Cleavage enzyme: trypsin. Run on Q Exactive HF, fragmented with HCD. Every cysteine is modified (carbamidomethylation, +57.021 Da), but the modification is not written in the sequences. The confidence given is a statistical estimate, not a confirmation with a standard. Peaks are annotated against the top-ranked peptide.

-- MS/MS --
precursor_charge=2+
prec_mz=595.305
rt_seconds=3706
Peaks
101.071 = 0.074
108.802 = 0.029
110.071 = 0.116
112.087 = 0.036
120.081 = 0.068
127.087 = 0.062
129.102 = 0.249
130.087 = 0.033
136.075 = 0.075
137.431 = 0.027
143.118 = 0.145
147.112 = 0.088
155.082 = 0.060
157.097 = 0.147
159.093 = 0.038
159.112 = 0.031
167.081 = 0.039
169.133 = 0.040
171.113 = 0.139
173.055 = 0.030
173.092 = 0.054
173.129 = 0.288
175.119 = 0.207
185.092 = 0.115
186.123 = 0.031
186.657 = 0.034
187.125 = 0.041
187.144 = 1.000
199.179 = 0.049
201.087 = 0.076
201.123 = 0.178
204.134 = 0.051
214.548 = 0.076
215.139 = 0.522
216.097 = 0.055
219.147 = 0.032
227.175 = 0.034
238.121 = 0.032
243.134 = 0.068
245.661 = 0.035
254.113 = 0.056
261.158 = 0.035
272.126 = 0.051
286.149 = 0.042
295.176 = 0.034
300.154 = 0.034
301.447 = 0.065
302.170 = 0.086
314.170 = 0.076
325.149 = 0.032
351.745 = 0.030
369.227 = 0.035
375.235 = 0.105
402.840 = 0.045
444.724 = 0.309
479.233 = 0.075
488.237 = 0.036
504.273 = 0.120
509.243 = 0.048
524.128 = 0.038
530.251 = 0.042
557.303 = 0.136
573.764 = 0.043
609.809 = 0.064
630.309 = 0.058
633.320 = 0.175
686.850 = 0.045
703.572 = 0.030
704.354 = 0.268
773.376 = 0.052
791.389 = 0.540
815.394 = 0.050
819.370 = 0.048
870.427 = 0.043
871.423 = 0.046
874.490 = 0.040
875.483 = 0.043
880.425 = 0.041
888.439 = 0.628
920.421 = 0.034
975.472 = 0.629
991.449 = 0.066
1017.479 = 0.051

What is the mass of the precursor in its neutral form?
1188.595 Da, the result of (m/z minus 1.00728) times 2.

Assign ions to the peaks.
175.119 y1 | 375.235 y3 | 504.273 y4 | 633.320 y5 | 704.354 y6 | 791.389 y7 | 888.439 y8 | 444.724 y8^2 | 975.472 y9 | 488.237 y9^2 | 215.139 b2 | 302.170 b3 | 773.376 y7-H2O | 870.427 y8-H2O | 871.423 y8-NH3 | 479.233 y9-H2O^2 | 187.144 a2 | 157.097 SP-CO internal | 167.081 SP-H2O internal | 173.092 AE-CO internal | 173.129 LS-CO internal | 185.092 SP internal | 201.087 AE internal | 201.123 LS internal | 243.134 EL internal | 254.113 SPS-H2O internal | 272.126 SPS internal | 112.087 Imm-R-NH3

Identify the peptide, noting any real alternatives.
TLSPSAEELSR (99%)

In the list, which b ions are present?
b2 and b3.

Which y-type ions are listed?
y1, y3, y4, y5, y6, y7, y8 and y9.